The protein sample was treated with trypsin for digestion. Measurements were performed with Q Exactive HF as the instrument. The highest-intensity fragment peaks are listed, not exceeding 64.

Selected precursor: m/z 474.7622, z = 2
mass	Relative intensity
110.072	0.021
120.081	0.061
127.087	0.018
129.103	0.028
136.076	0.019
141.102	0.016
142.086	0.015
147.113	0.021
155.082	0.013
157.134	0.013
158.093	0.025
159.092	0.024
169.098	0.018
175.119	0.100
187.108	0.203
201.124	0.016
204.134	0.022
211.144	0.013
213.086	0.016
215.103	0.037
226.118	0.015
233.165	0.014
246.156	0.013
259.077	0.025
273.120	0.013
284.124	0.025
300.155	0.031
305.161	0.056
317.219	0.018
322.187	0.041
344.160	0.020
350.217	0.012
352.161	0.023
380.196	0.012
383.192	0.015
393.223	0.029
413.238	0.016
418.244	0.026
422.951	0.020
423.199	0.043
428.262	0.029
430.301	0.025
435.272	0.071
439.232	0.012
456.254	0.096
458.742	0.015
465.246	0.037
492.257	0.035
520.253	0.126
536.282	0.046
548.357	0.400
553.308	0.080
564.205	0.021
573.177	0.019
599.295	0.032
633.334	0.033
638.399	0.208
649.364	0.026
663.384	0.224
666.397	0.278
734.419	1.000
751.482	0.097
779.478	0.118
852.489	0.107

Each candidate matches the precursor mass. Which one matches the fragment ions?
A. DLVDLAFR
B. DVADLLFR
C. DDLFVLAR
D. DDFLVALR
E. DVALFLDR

Option B, DVADLLFR. b and y ions matched: 3 for A, 7 for B, 2 for C, 1 for D and 4 for E.

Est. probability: 0.99
Peaks accounted for: 175.119 y1 +R; 322.187 y2 +F; 435.272 y3 +L; 548.357 y4 +L; 663.384 y5 +D; 734.419 y6 +A; 215.103 b2 +DV; 158.093 y1-NH3; 305.161 y2-NH3; 418.244 y3-NH3; 187.108 a2; 300.155 ADL internal; 413.238 ADLL internal; 120.081 immonium F